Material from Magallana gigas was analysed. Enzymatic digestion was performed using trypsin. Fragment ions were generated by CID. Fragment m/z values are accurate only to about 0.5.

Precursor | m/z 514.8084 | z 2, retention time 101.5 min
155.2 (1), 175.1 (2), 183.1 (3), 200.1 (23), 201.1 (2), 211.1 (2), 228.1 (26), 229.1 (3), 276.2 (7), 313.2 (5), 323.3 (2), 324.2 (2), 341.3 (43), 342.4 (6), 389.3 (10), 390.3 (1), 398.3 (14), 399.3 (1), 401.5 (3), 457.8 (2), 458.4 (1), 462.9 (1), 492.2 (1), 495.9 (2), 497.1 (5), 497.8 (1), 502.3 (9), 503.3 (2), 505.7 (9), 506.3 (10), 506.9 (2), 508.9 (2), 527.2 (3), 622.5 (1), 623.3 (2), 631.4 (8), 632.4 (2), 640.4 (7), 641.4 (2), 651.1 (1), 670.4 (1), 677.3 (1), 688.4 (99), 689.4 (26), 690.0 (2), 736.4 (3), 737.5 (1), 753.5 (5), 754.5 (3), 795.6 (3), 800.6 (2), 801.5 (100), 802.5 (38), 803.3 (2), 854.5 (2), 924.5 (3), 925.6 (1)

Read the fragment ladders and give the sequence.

The neutral mass is 1027.602 Da for the 2+ precursor at m/z 514.8084.

From a start of water plus a proton (19.018), the y ions read from the C-terminal end:
y1 175.1: +156.1 = R
y2 276.2: +101.1 = T
y3 389.3: +113.1 = L/I
y4 502.3: +113.0 = L/I
y5 631.4: +129.1 = E
y6 688.4: +57.0 = G
y7 801.5: +113.1 = L/I
Step from the last y ion to MH+: 227.1 = possibly A + R, or K/Q + V, or L/I + N (order not shown)

b series, read from the N-terminus, starting from a proton (1.007):
b2 228.1: +227.1 = possibly A + R, or K/Q + V, or L/I + N (order not shown)
b3 341.3: +113.2 = L/I
b4 398.3: +57.0 = G
b5 527.2: +128.9 = E
b6 640.4: +113.2 = L/I
b7 753.5: +113.1 = L/I
b8 854.5: +101.0 = T
Beyond the last b ion, up to the whole peptide (MH+, less water): 156.1 = R

Together the steps give <gap 227.1>LGELLTR, with each open stretch written as its mass. Each L may be isoleucine.

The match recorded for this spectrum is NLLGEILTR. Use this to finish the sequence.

227.1: NL, 227.127 by calculation
Total: 1027.603 Da calculated, 1027.602 Da from the precursor.

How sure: 99%
Explained peaks:
y7+ 801.5
y6+ 688.4
b3+ 341.3
y7+ iso1 802.5
y6+ iso1 689.4
b2+ 228.1
a2+ 200.1
b4+ 398.3
y3+ 389.3
y4+ 502.3
precursor-H2O++ 505.7
y5+ 631.4
y2+ 276.2
b6+ 640.4
a3+ 313.2
b7+ 753.5
b5+ 527.2
b7-NH3+ 736.4
b7+ iso1 754.5
y5+ iso1 632.4
b8+ 854.5
b3-H2O+ 323.3
y4+ iso1 503.3
y8++ 457.8
b6+ iso1 641.4
y1+ 175.1
y3+ iso1 390.3
b7-NH3+ iso1 737.5
b4+ iso1 399.3